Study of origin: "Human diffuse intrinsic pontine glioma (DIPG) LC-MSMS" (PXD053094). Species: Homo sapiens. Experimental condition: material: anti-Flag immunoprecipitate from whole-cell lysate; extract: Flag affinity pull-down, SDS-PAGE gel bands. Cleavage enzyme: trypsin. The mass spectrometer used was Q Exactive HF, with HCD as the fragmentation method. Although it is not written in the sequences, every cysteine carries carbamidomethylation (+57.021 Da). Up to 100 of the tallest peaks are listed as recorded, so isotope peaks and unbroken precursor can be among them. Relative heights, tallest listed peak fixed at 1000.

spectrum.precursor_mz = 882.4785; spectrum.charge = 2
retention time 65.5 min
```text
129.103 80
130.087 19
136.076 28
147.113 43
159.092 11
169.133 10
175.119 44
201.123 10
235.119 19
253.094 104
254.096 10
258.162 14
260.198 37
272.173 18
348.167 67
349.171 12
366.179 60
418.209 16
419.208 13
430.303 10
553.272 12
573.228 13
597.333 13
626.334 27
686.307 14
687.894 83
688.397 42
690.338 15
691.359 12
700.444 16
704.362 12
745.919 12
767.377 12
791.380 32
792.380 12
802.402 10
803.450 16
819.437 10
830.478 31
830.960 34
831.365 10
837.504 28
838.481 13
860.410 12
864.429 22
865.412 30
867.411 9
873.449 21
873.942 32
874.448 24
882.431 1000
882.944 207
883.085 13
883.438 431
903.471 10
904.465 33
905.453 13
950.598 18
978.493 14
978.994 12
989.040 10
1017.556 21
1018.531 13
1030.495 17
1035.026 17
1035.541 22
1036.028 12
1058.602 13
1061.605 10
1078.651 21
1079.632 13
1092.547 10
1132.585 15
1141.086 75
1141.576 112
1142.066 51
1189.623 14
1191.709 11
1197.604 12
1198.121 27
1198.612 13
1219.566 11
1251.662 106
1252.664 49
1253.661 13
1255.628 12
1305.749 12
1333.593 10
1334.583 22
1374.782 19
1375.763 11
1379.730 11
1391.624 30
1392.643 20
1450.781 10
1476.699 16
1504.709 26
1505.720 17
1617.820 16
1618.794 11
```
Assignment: ASDGGANIQLHAQQLLK
ID confidence: highly likely
Modified residues: none
Chemical formula: C75H126N24O25
Precursor mass error: +5.6 ppm
Share of listed intensity explained: 9%
From protein: Serine/threonine-protein kinase SIK3 (SIK3, Q9Y2K2)
Position in protein: 550-566
Interpreted peaks:
  147.113 y1
  260.198 y2
  700.444 y6
  837.504 y7
  950.598 y8
  1078.651 y9
  1191.709 y10
  1305.749 y11
  745.919 y14^2
  803.450 y15^2
  573.228 b7
  686.307 b8
  1617.820 b16
  129.103 y1-H2O
  130.087 y1-NH3
  1061.605 y9-NH3